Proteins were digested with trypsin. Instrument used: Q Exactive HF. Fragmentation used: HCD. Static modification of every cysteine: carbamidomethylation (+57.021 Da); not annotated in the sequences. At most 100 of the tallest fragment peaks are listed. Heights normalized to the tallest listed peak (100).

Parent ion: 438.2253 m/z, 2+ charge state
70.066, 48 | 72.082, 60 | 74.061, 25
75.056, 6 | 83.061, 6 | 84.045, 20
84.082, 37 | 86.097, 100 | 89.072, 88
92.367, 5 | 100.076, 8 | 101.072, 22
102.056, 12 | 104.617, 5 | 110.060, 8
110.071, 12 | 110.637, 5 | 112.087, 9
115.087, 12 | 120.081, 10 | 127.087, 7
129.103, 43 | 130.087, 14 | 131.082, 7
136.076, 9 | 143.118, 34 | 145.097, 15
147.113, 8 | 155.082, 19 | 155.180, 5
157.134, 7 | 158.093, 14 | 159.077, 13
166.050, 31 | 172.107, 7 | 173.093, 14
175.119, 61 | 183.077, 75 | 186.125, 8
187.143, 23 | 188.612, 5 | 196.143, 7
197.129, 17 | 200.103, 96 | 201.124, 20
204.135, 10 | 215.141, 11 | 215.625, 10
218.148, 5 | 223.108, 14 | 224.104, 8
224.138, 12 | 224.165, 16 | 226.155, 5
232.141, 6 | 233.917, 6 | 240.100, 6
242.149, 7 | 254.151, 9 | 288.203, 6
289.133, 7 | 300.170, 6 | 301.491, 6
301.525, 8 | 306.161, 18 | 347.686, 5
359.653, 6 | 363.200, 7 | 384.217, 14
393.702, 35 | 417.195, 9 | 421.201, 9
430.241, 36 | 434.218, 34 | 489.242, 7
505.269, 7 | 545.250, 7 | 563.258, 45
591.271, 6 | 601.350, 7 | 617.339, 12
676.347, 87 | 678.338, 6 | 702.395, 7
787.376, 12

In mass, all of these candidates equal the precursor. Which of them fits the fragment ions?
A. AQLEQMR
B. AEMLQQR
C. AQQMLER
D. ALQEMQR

AQLEQMR, listed as A. Matched b and y ion counts: 6 for A, 1 for B, 3 for C and 3 for D.

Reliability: very high, 99%
Explained peaks:
* 84.045 = immonium E-H2O
* 86.097 = immonium L/I
* 101.072 = immonium Q
* 102.056 = immonium E
* 112.087 = immonium R-NH3
* 158.093 = y1-NH3
* 172.107 = a2
* 175.119 = y1
* 183.077 = b2-NH3
* 200.103 = b2
* 289.133 = y2-NH3
* 306.161 = y2
* 393.702 = y6-H2O++
* 417.195 = y3-NH3
* 434.218 = y3
* 545.250 = y4-H2O
* 563.258 = y4
* 676.347 = y5
* 787.376 = y6-NH3